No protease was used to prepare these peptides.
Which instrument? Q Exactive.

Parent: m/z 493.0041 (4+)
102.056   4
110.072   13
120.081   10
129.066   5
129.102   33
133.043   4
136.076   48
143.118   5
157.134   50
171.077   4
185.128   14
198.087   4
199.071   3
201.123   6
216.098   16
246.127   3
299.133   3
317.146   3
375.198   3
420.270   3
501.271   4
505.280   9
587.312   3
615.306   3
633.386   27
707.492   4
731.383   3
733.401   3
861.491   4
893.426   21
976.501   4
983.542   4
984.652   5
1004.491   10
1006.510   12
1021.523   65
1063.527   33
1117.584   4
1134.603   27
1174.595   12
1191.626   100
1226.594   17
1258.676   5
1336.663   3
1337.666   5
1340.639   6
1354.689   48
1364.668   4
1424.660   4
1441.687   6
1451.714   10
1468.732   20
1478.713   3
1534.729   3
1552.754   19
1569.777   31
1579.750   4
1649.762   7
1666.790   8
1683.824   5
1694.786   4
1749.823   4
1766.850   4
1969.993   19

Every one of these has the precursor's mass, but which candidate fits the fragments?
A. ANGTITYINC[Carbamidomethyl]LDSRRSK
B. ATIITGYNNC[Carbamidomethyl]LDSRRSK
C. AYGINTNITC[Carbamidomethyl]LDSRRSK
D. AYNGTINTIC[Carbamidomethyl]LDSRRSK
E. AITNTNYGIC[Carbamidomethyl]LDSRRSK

AITNTNYGIC[Carbamidomethyl]LDSRRSK, labeled E.

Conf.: 0.99
Assigned peaks: 633.386 (y5), 861.491 (y7), 1021.523 (y8), 1134.603 (y9), 1191.626 (y10), 1354.689 (y11), 1468.732 (y12), 1569.777 (y13), 1683.824 (y14), 185.128 (b2), 501.271 (b5), 615.306 (b6), 1579.750 (b14), 129.102 (y1-H2O), 731.383 (y6-NH3), 1004.491 (y8-NH3), 1117.584 (y9-NH3), 1174.595 (y10-NH3), 587.312 (y10-H2O²⁺), 1336.663 (y11-H2O), 1337.666 (y11-NH3), 1451.714 (y12-NH3), 1552.754 (y13-NH3), 1666.790 (y14-NH3), 1766.850 (y15-H2O), 157.134 (a2), 198.087 (internal-TN-H2O), 216.098 (internal-TN), 299.133 (internal-TNT-H2O), 317.146 (internal-TNT), 133.043 (C(cam) immonium), 136.076 (Y immonium)